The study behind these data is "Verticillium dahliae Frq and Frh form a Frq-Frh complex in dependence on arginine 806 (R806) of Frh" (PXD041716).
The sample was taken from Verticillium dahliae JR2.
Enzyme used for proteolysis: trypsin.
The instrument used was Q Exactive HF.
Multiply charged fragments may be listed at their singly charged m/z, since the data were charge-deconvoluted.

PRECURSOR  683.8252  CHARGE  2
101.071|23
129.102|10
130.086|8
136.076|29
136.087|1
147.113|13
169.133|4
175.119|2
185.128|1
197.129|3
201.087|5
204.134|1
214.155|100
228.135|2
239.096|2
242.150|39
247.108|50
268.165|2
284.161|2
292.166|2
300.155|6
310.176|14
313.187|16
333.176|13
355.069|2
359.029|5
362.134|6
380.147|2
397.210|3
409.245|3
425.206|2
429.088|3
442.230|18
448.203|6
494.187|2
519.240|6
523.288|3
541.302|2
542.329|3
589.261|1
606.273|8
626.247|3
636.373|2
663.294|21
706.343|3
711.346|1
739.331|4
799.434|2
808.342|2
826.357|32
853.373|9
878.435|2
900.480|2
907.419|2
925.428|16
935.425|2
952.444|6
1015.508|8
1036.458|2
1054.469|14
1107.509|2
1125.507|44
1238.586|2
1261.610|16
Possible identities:
#1 (+57.02)-ALAEVYGSADGEK (prob. 65%)
Measured neutral mass: 1365.636 Da
What each peak is:
- 214.16: a2+
- 1125.51: y11+
- 242.15: b2+
- 826.36: y8+
- 136.08: imm(Y)
- 101.07: a1+
- 663.29: y7+
- 442.23: b4+
- 925.43: y9+
- 313.19: b3+
- 1054.47: y10+
- 333.18: y3+
- 147.11: y1+
- 129.10: y1-H2O+
- 130.09: y1-NH3+
- 606.27: y6+
- 448.20: y4+
- 519.24: y5+
- 300.16: AEV internal
- 201.09: AE internal
- 523.29: b5-H2O+
- 541.30: b5+
- 1036.46: y10-H2O+
- 1238.59: y12+
- 808.34: y8-H2O+
- 907.42: y9-H2O+
- 185.13: LA internal